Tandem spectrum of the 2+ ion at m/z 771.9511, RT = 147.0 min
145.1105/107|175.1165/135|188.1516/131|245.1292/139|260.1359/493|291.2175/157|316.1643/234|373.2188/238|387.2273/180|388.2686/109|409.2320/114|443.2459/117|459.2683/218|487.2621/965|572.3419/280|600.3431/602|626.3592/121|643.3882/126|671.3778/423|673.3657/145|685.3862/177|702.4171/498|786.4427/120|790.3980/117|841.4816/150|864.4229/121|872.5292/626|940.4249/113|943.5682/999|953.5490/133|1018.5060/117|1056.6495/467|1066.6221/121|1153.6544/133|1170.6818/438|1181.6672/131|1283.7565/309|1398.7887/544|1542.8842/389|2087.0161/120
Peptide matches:
* (itraq4)-DLNLAVAPFAVLR, probability 99%
Modified residues: an iTRAQ 4-plex tag on the N-terminus | Calculated mass: 1541.9051 Da | Error: -11.3 ppm | Precursor neutral mass: 1541.888 Da
Ion assignments: 175.12: y1, 245.13: int(PF), 260.14: b1, 316.16: int(APF), 373.22: b2, 387.23: y7^2, 459.27: a3, 487.26: b3, 600.34: b4, 643.39: a5, 671.38: b5, 685.39: y6-17, 702.42: y6, 841.48: b7, 872.53: y8, 943.57: y9, 1056.65: y10, 1153.65: y11-17, 1170.68: y11, 1283.76: y12

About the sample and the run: Source organism: Acidithiobacillus ferrooxidans ATCC 53993. Experimental condition: strain: ATCC 53993; material: cells; itraq mix: control (114), adapted to 100 mM CdSO4 (115), 60 min shock in 75 mM CdSO4 (116). The proteins had been digested by trypsin. Note that the instrument was TripleTOF 5600.